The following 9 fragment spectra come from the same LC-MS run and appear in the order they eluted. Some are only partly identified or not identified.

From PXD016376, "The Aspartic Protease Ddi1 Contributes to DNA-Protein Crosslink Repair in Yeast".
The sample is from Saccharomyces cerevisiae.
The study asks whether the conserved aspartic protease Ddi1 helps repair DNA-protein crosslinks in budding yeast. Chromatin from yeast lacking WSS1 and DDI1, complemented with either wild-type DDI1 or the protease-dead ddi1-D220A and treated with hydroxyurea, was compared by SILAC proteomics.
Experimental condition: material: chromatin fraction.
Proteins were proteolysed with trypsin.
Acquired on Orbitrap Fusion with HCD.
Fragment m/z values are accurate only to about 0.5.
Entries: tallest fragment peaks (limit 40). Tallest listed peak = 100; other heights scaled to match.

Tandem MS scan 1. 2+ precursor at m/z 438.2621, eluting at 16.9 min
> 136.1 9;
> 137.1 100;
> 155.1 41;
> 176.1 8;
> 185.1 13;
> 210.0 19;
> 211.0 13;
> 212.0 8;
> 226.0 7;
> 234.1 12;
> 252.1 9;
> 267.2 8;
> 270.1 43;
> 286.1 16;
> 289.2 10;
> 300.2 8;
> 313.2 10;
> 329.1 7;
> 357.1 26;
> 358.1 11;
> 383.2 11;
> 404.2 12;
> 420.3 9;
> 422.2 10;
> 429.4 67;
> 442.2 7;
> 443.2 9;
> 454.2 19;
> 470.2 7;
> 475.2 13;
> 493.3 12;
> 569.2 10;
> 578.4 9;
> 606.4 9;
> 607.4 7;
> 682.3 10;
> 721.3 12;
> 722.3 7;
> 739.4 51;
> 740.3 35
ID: K[Label:13C(6)15N(2)]GLDAIDK[Label:13C(6)15N(2)], probability 99%
Ion assignments: {"137.1": "y1-H2O", "155.1": "y1", "176.1": "b2-H2O", "252.1": "y2-H2O", "270.1": "y2", "289.2": "b3-H2O", "383.2": "y3", "404.2": "b4-H2O", "422.2": "b4", "429.4": "precursor-H2O++", "454.2": "y4", "475.2": "b5-H2O", "493.3": "b5", "569.2": "y5", "578.4": "a6", "606.4": "b6", "682.3": "y6", "721.3": "b7", "739.4": "y7"}

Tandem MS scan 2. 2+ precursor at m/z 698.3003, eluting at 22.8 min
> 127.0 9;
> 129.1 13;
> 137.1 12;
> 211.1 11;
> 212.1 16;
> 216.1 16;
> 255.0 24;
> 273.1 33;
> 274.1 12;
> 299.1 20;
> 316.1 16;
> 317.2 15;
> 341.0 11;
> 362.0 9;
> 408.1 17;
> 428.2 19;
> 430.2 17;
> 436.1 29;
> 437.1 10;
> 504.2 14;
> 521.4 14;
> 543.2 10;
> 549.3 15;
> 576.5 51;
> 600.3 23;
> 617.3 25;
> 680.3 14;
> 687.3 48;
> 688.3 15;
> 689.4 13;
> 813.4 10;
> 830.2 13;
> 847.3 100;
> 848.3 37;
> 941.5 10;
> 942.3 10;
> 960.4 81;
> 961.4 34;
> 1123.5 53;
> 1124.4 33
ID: GSQYLC[Carbamidomethyl]SGDESGK[Label:13C(6)15N(2)], probability 99%
Ion assignments: {"127.0": "b2-H2O", "137.1": "y1-H2O", "212.1": "y2", "255.0": "b3-H2O", "273.1": "b3", "299.1": "y3", "408.1": "a4", "428.2": "y4", "436.1": "b4", "437.1": "b4 isotope", "543.2": "y5", "549.3": "b5", "600.3": "y6", "617.3": "y11-H2O++", "687.3": "y7", "688.3": "y7 isotope", "830.2": "y8-NH3", "847.3": "y8", "848.3": "y8 isotope", "942.3": "y9-H2O", "960.4": "y9", "961.4": "y9 isotope", "1123.5": "y10", "1124.4": "y10 isotope"}

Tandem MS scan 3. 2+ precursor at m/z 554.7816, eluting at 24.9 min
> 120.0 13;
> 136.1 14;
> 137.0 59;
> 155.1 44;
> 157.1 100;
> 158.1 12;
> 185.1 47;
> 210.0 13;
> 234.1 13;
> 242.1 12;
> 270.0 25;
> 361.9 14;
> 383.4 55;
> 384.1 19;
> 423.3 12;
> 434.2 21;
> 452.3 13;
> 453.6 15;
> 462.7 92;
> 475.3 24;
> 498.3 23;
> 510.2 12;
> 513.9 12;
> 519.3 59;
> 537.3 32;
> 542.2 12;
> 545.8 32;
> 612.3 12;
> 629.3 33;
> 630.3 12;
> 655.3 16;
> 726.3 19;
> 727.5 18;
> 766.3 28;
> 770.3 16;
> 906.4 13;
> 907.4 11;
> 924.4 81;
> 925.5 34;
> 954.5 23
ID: ALGTHMDIDK[Label:13C(6)15N(2)], probability 99%
Ion assignments: {"137.0": "y1-H2O", "155.1": "y1", "157.1": "a2", "185.1": "b2", "242.1": "b3", "270.0": "y2", "434.2": "y7++", "452.3": "a5", "462.7": "y8++", "498.3": "y4", "519.3": "y9++", "545.8": "precursor-H2O++", "612.3": "y5-NH3", "629.3": "y5", "630.3": "y5 isotope", "726.3": "b7", "766.3": "y6", "906.4": "y8-H2O", "924.4": "y8", "925.5": "y8 isotope", "954.5": "b9"}

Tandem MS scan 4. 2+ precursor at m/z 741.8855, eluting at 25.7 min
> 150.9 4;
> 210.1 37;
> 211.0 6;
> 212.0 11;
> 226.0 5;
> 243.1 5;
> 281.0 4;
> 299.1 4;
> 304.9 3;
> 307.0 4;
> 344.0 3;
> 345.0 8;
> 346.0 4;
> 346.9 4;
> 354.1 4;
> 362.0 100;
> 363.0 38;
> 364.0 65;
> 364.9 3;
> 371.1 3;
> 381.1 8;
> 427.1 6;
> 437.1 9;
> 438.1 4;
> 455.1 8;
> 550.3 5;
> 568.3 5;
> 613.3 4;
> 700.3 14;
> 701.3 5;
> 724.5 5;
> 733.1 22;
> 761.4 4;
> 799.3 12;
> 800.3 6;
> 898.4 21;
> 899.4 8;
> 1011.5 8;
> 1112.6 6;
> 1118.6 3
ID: QNQTIVVSGESGAGK[Label:13C(6)15N(2)], probability 99%
Ion assignments: {"212.0": "y2", "226.0": "b2-NH3", "243.1": "b2", "354.1": "b3-NH3", "371.1": "b3", "427.1": "y5", "455.1": "b4-NH3", "568.3": "b5-NH3", "613.3": "y7", "700.3": "y8", "701.3": "y8 isotope", "733.1": "precursor-H2O++", "799.3": "y9", "800.3": "y9 isotope", "898.4": "y10", "899.4": "y10 isotope", "1011.5": "y11", "1112.6": "y12"}

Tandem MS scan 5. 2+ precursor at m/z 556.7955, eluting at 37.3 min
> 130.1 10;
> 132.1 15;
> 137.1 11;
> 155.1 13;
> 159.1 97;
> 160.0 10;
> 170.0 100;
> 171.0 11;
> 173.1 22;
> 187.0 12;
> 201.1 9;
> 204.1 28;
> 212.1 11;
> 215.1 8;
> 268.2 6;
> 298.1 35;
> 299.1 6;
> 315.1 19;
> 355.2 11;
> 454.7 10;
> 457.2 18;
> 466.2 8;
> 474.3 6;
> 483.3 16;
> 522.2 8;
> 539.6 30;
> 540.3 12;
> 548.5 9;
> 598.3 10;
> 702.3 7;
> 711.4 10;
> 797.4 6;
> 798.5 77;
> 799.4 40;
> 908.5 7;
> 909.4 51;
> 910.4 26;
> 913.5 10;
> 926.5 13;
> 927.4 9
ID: WQSLDQSIK[Label:13C(6)15N(2)], probability 99%
Ion assignments: {"137.1": "y1-H2O", "155.1": "y1", "268.2": "y2", "298.1": "b2-NH3", "315.1": "b2", "355.2": "y3", "483.3": "y4", "598.3": "y5", "711.4": "y6", "798.5": "y7", "799.4": "y7 isotope", "908.5": "y8-H2O", "926.5": "y8", "927.4": "y8 isotope"}

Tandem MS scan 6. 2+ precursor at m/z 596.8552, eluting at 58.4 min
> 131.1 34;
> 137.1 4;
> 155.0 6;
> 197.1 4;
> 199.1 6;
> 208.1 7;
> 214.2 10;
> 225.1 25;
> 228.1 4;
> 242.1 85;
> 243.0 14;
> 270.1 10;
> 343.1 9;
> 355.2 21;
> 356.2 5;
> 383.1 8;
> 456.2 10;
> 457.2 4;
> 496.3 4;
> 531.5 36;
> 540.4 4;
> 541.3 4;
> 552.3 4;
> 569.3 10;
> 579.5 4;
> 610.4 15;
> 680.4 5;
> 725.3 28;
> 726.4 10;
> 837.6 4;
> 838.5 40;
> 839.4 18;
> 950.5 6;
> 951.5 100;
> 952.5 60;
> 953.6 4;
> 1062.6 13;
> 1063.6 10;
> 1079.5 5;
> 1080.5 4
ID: IQLIDNLLDK[Label:13C(6)15N(2)], probability 99%
Ion assignments: {"137.1": "y1-H2O", "155.0": "y1", "214.2": "a2", "225.1": "b2-NH3", "242.1": "b2", "270.1": "y2", "355.2": "b3", "356.2": "b3 isotope", "383.1": "y3", "496.3": "y4", "531.5": "y9-H2O++", "540.4": "y9++", "610.4": "y5", "680.4": "b6-NH3", "725.3": "y6", "726.4": "y6 isotope", "838.5": "y7", "839.4": "y7 isotope", "951.5": "y8", "952.5": "y8 isotope", "1062.6": "y9-NH3", "1063.6": "y9-NH3 isotope", "1079.5": "y9", "1080.5": "y9 isotope"}

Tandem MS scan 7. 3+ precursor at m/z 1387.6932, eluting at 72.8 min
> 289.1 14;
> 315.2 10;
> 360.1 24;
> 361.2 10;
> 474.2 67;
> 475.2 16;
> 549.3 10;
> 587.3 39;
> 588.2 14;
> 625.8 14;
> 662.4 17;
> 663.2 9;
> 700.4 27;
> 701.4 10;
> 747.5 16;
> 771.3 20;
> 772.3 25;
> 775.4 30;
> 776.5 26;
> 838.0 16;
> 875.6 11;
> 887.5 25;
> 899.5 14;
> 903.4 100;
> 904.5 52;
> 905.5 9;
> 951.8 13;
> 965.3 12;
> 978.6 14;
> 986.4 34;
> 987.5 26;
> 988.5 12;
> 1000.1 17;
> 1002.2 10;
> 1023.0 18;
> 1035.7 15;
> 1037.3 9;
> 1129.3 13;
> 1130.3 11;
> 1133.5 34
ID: RQYTIIQPEATDEEVEAAINDVNGQQIFSQALLNANR picked at isotope +2, probability 40%; RQYTIIQPEATDEEVEAAIN[Deamidated]DVNGQQIFSQALLNANR picked at isotope +1, probability 30%; RQYTIIQPEATDEEVEAAINDVN[Deamidated]GQQIFSQALLNANR picked at isotope +1, probability 25%
The 1 Da shift has two readings: isotope or deamidation.
Ion assignments, taking the likeliest candidate: {"289.1": "y2", "360.1": "y3", "474.2": "y4", "475.2": "y4 isotope", "549.3": "b4", "587.3": "y5", "588.2": "y5 isotope", "662.4": "b5", "700.4": "y6", "701.4": "y6 isotope", "771.3": "y7", "775.4": "b6", "838.0": "b14++", "899.5": "y8", "903.4": "b7", "904.5": "b7 isotope", "951.8": "b16++", "986.4": "y9", "1023.0": "b18++", "1129.3": "y21++ or b9", "1133.5": "y10"}

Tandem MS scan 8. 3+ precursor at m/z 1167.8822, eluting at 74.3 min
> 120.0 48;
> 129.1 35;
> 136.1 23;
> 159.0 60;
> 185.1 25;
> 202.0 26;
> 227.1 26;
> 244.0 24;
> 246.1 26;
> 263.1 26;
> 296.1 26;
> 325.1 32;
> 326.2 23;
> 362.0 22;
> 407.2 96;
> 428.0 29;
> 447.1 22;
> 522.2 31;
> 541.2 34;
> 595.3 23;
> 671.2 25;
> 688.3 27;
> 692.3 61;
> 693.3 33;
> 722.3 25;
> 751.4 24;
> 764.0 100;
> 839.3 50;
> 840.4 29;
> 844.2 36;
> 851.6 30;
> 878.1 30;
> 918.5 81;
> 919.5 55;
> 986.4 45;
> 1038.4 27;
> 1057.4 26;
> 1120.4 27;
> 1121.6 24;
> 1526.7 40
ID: FDDSEKPVPEIGWNSC[Carbamidomethyl]IPSENLFFGLDPYK picked at isotope +1, probability 85%; FDDSEKPVPEIGWN[Deamidated]SC[Carbamidomethyl]IPSENLFFGLDPYK, probability 5%
The 1 Da shift has two readings: isotope or deamidation.
Ion assignments, taking the likeliest candidate: {"120.0": "imm(F)", "129.1": "y1-H2O", "136.1": "imm(Y)", "159.0": "imm(W)", "263.1": "b2", "362.0": "b6++", "407.2": "y3", "447.1": "b4-H2O", "522.2": "y4", "692.3": "y6", "693.3": "y6 isotope", "722.3": "b6", "764.0": "y13++", "839.3": "y7", "840.4": "y7 isotope", "851.6": "b15++", "918.5": "b8", "919.5": "b8 isotope", "986.4": "y8", "1526.7": "y13"}

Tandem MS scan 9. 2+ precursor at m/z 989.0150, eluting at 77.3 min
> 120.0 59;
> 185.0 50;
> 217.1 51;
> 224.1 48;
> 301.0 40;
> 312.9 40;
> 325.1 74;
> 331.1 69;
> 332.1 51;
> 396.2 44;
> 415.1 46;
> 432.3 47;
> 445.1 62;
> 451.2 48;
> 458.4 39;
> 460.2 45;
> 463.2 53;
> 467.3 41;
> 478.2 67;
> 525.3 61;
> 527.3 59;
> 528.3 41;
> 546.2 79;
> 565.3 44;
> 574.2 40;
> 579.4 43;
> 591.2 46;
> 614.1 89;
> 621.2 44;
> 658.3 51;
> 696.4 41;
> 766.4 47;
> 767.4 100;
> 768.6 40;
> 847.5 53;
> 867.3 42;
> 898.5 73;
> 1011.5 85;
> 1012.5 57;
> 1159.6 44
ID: ESNFLIDFLMGGVSAAVAK[Label:13C(6)15N(2)], probability 99%
Ion assignments: {"120.0": "imm(F)", "217.1": "b2", "325.1": "y3", "331.1": "b3", "396.2": "y4", "460.2": "b4-H2O", "467.3": "y5", "478.2": "b4", "574.2": "b5-NH3", "591.2": "b5", "767.4": "y9", "768.6": "y9 isotope", "898.5": "y10", "1011.5": "y11", "1012.5": "y11 isotope"}